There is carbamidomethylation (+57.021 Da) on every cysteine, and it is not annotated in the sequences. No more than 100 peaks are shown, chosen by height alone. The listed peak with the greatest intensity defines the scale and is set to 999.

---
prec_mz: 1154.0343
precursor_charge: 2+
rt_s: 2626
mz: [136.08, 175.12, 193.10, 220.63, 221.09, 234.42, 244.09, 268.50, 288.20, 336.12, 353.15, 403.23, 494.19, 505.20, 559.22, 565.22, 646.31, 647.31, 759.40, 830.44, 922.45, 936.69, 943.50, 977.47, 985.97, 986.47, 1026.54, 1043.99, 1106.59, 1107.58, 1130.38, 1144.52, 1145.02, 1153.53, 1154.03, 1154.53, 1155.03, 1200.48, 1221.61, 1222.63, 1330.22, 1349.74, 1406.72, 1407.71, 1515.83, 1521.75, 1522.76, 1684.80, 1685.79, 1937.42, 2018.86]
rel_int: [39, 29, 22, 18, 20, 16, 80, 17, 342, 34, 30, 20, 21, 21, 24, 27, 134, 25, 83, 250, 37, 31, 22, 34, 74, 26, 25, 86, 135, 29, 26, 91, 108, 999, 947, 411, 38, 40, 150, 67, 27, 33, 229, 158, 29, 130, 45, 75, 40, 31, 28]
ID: GYDQSAYDGKDYIALNEDLR picked at isotope +1 (90%)
Calculated mass: 2305.0499 Da | Explained intensity: 85% | Protein's organism: Homo sapiens | Precursor neutral mass: 2306.054 Da (M+1 peak)
Annotation: immonium Y at 136.08, y1 at 175.12, a2 at 193.10, b2 at 221.09, int DQ at 244.09, y2 at 288.20, b3 at 336.12, y3 at 403.23, int YDQS at 494.19, y5 at 646.31, y5 isotope at 647.31, y6 at 759.40, y7 at 830.44, y17-17^2+ at 977.47, y17^2+ at 985.97, y17^2+ isotope at 986.47, y9 at 1106.59, precursor-18^2+ at 1144.52, precursor-18^2+ isotope at 1145.02, precursor^2+ at 1153.53, precursor^2+ isotope at 1154.03, precursor^2+ 2nd isotope at 1154.53, b11 at 1200.48, y10 at 1221.61, y12 at 1406.72, y13 at 1521.75, y13 isotope at 1522.76, y14 at 1684.80, y14 isotope at 1685.79, b18 at 2018.86

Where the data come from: The sample analysed here came from Homo sapiens. Digestion was done with trypsin. Fragmentation was done with HCD.